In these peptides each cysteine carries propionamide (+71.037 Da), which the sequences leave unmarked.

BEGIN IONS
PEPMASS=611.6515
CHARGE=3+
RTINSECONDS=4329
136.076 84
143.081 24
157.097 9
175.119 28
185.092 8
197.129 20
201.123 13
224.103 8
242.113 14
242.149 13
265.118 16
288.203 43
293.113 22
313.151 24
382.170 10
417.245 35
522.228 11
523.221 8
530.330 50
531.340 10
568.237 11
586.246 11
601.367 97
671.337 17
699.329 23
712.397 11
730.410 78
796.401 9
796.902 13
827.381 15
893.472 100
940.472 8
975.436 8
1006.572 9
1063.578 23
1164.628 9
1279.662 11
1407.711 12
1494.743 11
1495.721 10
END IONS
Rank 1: AAVPSGAS[+27.9949]TGIYEALELR (fair, 75%); or AAVPS[+27.9949]GASTGIYEALELR (speculative, 10%); or none of these (speculative, 15%)
The doubt is over which residue is modified.
Observed mass: 1831.933 Da
Identified fragments, assuming the first:
y7: 893.472
y5: 601.367
Imm-Y: 136.076
y6: 730.410
y4: 530.330
y2: 288.203
y3: 417.245
y1: 175.119
int PSGA: 313.151
b2: 143.081
y9: 1063.578
int YE: 293.113
int VP: 197.129
int YE-CO: 265.118
int PSG: 242.113
b3: 242.149
y15++ isotope: 796.902
y13: 1407.711
y11: 1279.662
y6-H2O: 712.397
y14: 1494.743
y15++: 796.401
int PS-CO: 157.097
y10: 1164.628
b11: 940.472
int PS: 185.092
int PSG-H2O: 224.103

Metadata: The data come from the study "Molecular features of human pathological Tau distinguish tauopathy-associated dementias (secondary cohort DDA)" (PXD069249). Species of origin: Homo sapiens. Conditions of this sample: material: brain tissue, Brodmann area 39; extract: sarkosyl-insoluble fraction; clinical group: progressive supranuclear palsy. The digesting enzyme was trypsin. MS2 spectra: HCD, acquired on Q Exactive HF.